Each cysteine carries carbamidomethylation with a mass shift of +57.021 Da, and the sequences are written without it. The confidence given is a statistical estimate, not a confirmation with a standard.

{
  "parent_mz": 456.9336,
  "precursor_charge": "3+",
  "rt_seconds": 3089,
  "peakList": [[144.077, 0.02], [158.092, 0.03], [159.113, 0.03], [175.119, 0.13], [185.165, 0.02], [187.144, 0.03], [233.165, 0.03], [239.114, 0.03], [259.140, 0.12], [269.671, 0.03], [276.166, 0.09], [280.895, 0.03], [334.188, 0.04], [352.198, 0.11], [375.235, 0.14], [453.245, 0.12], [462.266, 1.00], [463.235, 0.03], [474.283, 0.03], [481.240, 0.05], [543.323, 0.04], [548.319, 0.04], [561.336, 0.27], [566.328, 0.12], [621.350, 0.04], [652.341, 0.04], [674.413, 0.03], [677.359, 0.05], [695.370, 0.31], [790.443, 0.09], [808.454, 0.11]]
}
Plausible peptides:
1. TLHTLEIVSVTR, confident, 99%
Theoretical neutral mass: 1367.7773 Da
Mass error: +1.2 ppm
Bonds covered: 9 of 11
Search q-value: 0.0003
Residues whose order the peaks leave open: T1-H3
Identified fragments: 175.119 y1, 276.166 y2, 375.235 y3, 462.266 y4, 561.336 y5, 674.413 y6, 352.198 b3, 453.245 b4, 566.328 b5, 695.370 b6, 808.454 b7, 158.092 y1-NH3, 259.140 y2-NH3, 543.323 y5-H2O, 334.188 b3-H2O, 548.319 b5-H2O, 677.359 b6-H2O, 790.443 b7-H2O, 187.144 a2, 239.114 int. HT, 481.240 int. HTLE

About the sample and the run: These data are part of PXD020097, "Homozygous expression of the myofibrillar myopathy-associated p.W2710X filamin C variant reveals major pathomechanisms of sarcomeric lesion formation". Taxonomy: Mus musculus. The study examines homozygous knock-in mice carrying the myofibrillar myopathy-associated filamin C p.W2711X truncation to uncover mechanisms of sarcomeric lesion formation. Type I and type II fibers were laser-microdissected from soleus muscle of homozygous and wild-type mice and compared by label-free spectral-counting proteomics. The digesting enzyme was trypsin. MS/MS acquired on Q Exactive.